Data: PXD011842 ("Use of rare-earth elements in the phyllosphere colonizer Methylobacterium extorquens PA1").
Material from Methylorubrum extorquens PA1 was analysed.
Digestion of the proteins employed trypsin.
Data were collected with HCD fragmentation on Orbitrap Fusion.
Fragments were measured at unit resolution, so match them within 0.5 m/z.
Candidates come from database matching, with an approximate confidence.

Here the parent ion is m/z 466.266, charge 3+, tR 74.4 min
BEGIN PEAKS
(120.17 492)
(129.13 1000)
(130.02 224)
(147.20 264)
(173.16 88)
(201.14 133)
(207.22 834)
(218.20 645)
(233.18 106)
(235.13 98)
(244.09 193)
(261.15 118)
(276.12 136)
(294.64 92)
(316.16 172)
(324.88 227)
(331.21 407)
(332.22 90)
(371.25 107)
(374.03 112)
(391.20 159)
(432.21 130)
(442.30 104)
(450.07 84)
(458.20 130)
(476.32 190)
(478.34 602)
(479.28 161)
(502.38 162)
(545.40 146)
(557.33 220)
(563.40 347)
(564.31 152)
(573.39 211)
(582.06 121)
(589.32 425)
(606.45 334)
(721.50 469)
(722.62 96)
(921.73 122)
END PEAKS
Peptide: SFKLSLDQFLAK
Posterior probability: 0.99
Alternatives: n/a
PTMs: none
Monoisotopic mass: 1395.7762 Da
Measured neutral mass: 1395.776 Da
Residues the ladder does not order: S1-F2, K3-L4
Marked peaks:
BEGIN PEAKS
(120.17 492) = immonium F
(129.13 1000) = y1-18
(130.02 224) = n/a
(147.20 264) = y1
(173.16 88) = n/a
(201.14 133) = y2-17
(207.22 834) = a2
(218.20 645) = y2
(233.18 106) = n/a
(235.13 98) = b2
(244.09 193) = n/a
(261.15 118) = n/a
(276.12 136) = n/a
(294.64 92) = n/a
(316.16 172) = n/a
(324.88 227) = n/a
(331.21 407) = y3
(332.22 90) = n/a
(371.25 107) = n/a
(374.03 112) = n/a
(391.20 159) = n/a
(432.21 130) = n/a
(442.30 104) = n/a
(450.07 84) = n/a
(458.20 130) = n/a
(476.32 190) = b4
(478.34 602) = y4
(479.28 161) = y4+i
(502.38 162) = n/a
(545.40 146) = b5-18
(557.33 220) = n/a
(563.40 347) = b5
(564.31 152) = b5+i
(573.39 211) = n/a
(582.06 121) = y10^2
(589.32 425) = n/a
(606.45 334) = y5
(721.50 469) = y6
(722.62 96) = y6+i
(921.73 122) = n/a
END PEAKS